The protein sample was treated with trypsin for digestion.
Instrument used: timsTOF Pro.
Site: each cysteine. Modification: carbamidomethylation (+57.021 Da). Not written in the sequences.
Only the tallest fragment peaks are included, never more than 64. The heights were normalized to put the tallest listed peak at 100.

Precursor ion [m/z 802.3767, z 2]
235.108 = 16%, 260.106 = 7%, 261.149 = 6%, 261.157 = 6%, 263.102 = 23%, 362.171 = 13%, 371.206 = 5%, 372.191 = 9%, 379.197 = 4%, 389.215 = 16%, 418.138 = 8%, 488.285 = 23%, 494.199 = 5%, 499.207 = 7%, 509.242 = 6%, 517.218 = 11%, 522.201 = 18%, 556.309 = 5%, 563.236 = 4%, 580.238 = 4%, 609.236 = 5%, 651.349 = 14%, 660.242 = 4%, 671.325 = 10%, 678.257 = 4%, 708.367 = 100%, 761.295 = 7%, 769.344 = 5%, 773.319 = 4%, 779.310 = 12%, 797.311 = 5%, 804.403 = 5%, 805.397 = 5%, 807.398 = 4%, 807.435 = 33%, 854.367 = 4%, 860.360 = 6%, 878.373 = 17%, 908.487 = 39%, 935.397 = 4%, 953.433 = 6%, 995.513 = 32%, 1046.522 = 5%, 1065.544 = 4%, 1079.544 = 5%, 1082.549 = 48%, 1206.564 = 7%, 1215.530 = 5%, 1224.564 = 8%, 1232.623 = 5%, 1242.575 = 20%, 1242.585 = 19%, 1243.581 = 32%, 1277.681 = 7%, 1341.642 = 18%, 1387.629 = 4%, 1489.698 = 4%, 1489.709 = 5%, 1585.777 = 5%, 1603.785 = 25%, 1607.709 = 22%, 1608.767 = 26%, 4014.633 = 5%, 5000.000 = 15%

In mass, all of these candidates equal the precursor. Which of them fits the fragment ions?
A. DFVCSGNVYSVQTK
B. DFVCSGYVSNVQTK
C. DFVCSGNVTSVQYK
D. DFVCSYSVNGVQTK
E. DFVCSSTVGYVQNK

Answer: E, DFVCSSTVGYVQNK.

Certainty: secure, 99%
Annotation: y2 (261.157), y3 (389.215), y4 (488.285), y5 (651.349), y6 (708.367), y7 (807.435), y8 (908.487), y9 (995.513), y10 (1082.549), y11 (1242.575), y12 (1341.642), y12^2 (671.325), b2 (263.102), b3 (362.171), b4 (522.201), b5 (609.236), b7 (797.311), b11 (1215.530), y3-H2O (371.206), y3-NH3 (372.191), y11-H2O (1224.564), b6-H2O (678.257), b7-H2O (779.310), b8-H2O (878.373), b9-H2O (935.397), a2 (235.108), internal-VC (260.106)